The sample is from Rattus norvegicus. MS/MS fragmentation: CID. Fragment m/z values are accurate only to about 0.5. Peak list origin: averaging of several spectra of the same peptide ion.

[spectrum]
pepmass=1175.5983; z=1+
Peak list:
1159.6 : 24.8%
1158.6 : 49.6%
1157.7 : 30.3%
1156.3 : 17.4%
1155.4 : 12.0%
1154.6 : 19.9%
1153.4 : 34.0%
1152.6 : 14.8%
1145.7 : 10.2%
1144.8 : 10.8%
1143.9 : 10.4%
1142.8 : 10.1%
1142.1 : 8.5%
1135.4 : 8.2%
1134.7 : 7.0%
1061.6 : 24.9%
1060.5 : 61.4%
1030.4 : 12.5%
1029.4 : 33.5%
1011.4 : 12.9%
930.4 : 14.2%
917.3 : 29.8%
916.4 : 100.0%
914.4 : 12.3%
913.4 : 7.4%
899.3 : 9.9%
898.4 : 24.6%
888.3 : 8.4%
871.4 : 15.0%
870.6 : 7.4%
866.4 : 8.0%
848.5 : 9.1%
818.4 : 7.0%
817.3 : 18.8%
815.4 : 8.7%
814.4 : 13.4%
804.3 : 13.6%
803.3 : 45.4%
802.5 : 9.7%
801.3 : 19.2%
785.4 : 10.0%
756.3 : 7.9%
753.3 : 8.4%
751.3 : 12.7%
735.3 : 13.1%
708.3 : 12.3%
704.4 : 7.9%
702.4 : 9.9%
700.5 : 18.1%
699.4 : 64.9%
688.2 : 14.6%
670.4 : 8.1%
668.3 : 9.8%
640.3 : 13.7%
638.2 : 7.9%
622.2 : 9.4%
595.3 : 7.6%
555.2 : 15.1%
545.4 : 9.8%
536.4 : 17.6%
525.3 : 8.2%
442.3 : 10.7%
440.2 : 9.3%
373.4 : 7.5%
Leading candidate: DFVDYYLIK
ID confidence: 99%
Competing matches: none found
Mods: none
Intensity explained: 55%
From protein: Cytochrome P450 2C7 (Cyp2c7, P05179)
Residues: 262-270
Organism: Rattus norvegicus
Residues the ladder does not order: none
Peak annotations: 916.4 -> b7, 699.4 -> y5, 1060.5 -> y8, 1158.6 -> p-17, 803.3 -> b6, 1029.4 -> b8, 1157.7 -> p-18, 917.3 -> b7 iso1, 1061.6 -> y8 iso1, 898.4 -> b7-18, 700.5 -> y5 iso1, 536.4 -> y4, 640.3 -> b5, 804.3 -> b6 iso1, 814.4 -> y6, 1011.4 -> b8-18, 1030.4 -> b8 iso1, 785.4 -> b6-18, 899.3 -> b7-18 iso1, 622.2 -> b5-18, 815.4 -> y6 iso1, 913.4 -> y7